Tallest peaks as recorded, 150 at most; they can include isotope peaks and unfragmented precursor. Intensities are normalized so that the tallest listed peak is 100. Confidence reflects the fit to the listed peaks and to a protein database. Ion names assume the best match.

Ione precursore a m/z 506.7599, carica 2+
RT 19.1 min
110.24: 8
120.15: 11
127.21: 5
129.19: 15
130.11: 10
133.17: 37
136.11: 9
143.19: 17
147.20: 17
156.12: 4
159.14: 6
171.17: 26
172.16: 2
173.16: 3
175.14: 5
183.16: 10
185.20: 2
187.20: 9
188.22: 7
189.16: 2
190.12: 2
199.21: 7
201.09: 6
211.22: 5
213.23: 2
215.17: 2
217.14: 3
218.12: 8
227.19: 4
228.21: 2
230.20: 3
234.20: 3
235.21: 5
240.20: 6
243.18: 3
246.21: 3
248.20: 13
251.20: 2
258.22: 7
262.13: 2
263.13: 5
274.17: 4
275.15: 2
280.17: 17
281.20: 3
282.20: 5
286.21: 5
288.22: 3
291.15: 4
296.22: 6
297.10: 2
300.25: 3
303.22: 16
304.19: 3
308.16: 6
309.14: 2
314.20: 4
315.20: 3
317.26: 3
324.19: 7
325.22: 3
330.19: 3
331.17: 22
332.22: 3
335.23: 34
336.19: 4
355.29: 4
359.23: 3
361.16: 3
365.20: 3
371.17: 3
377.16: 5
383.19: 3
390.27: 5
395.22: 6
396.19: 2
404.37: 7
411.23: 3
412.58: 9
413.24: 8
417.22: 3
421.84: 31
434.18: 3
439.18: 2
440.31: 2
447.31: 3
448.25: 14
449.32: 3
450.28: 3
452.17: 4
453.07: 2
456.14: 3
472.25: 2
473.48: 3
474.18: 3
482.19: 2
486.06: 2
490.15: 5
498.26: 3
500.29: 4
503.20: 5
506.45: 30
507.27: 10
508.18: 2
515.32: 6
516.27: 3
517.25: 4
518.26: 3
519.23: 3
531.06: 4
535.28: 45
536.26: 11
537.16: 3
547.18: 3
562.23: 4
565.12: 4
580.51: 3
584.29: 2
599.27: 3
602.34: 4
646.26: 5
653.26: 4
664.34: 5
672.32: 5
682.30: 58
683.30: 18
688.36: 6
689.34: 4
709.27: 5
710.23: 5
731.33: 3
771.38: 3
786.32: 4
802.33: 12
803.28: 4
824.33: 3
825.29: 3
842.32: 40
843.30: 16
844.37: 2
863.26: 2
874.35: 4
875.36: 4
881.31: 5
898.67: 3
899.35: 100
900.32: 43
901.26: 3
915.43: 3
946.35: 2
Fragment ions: y1 +K 147.20; y2 +T 248.20; y3 +S 335.23; y4 +L 448.25; y5 +S 535.28; y6 +F 682.30; y7 +C[Carbamidomethyl] 842.32; y7^2 421.84; y8 +G 899.35; b2 +LG 171.17; b3 +C[Carbamidomethyl] 331.17; y1-H2O 129.19; y2-H2O 230.20; y6-H2O 664.34; a2 143.19; a3 303.22; imm(F) 120.15; y4 isotope 449.32; y5 isotope 536.26; y6 isotope 683.30; y7 isotope 843.30; y8 isotope 900.32
Candidate: LGC[Carbamidomethyl]FSLSTK (99%)
Modifications: carbamidomethylation on C3; Error: -0.7 ppm; Matched intensity: 48%; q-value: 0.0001; Protein: Histone deacetylase (HDAC3, Q9VNC2); Position in protein: 271-279; Measured neutral mass: 1011.505 Da; Residues whose order the peaks leave open: none

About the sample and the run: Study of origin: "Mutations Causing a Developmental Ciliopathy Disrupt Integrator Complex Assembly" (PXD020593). The study covers Drosophila melanogaster and Homo sapiens. Conditions of this sample: strain: S2. The protease here was trypsin. MS instrument: Orbitrap Fusion. Expect fragment mass errors of up to 0.5 m/z.